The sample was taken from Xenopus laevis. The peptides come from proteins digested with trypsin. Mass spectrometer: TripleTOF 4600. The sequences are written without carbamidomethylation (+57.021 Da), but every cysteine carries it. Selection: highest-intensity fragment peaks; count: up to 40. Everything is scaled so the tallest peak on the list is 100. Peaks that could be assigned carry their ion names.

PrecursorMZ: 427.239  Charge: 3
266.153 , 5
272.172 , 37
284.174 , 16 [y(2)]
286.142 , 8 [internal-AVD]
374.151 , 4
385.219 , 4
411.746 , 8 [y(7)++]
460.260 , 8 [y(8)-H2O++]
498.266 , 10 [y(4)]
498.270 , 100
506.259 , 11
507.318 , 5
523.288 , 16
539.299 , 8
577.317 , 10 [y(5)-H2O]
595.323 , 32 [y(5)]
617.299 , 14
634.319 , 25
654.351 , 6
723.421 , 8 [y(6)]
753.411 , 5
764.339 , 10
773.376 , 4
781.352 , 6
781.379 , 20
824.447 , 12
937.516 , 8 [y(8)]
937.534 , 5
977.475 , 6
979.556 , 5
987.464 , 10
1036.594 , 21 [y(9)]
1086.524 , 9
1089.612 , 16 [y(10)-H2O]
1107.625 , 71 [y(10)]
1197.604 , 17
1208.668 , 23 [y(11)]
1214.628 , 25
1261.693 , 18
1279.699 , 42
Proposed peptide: ATAVDVKPVDHK
Reliability: secure, 99%
Explained intensity: 36%; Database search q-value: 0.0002; Order not shown by the fragments: V9-D10, H11-K12